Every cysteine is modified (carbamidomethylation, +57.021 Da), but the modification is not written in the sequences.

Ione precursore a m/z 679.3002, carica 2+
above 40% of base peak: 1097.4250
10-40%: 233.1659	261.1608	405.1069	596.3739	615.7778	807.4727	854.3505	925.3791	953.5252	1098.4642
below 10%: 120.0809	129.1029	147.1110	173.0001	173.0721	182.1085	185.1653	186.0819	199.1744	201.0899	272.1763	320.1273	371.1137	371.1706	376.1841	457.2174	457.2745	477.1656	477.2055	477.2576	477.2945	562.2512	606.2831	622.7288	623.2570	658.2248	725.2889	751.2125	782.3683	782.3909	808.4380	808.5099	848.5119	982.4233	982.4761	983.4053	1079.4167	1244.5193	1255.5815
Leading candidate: LFDGAEDYGNEK
Chance of being right: 99%
Chemical formula: C59H84N14O23; Mass error: +1.8 ppm; Share of listed intensity explained: 46%; Cleavages seen: 6 of 11
Annotation: imm(F) at 120.0809, y1-18 at 129.1029, y1 at 147.1110, a2 at 233.1659, b2 at 261.1608, b3 at 376.1841, y7 at 854.3505, y8 at 925.3791, y9 at 982.4233, y10-18 at 1079.4167, y10 at 1097.4250, y11 at 1244.5193

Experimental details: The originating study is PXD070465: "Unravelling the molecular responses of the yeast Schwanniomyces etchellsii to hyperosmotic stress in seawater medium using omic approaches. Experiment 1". The proteins were cleaved with trypsin. Data acquired on TripleTOF 6600+.